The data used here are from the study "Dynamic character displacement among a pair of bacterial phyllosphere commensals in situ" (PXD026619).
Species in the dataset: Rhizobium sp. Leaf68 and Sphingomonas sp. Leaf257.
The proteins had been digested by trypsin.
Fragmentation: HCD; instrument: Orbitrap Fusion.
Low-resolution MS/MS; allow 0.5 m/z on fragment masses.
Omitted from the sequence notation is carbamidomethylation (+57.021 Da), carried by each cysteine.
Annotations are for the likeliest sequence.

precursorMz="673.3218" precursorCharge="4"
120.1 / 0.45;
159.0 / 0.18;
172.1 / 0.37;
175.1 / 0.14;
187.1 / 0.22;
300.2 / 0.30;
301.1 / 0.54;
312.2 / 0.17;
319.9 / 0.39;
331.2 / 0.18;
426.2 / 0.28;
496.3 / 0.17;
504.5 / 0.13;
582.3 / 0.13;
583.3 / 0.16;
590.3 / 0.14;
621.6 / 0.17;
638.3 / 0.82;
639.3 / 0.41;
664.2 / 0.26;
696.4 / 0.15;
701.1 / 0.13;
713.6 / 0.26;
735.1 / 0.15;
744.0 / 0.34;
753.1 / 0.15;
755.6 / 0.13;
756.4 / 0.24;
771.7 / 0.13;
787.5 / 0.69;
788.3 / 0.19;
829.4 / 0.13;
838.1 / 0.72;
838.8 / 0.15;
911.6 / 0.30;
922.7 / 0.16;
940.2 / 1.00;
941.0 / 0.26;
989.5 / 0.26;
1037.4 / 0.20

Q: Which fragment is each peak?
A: {"175.1": "y1", "312.2": "y2", "426.2": "y3", "638.3": "y5", "319.9": "y5++", "590.3": "y10++", "744.0": "y12++", "496.3": "y12+++", "787.5": "y13++", "838.1": "y14++", "911.6": "y15++", "940.2": "y16++", "989.5": "y17++", "172.1": "b2", "301.1": "b3", "756.4": "b14++", "582.3": "b6-H2O", "583.3": "b6-NH3", "696.4": "b7-NH3", "120.1": "immonium F", "639.3": "y5 isotope"}

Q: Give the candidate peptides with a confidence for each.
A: NGELGELVGFTSCFGQKLDPDNHR (secure, 99%)

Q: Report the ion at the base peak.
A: The peak at m/z 940.2 is y16++: the last 16 residues (GFTSCFGQKLDPDNHR), charge 2+.

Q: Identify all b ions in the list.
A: b2, b3 and b14.

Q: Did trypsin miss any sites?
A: 1, C-terminal to K17.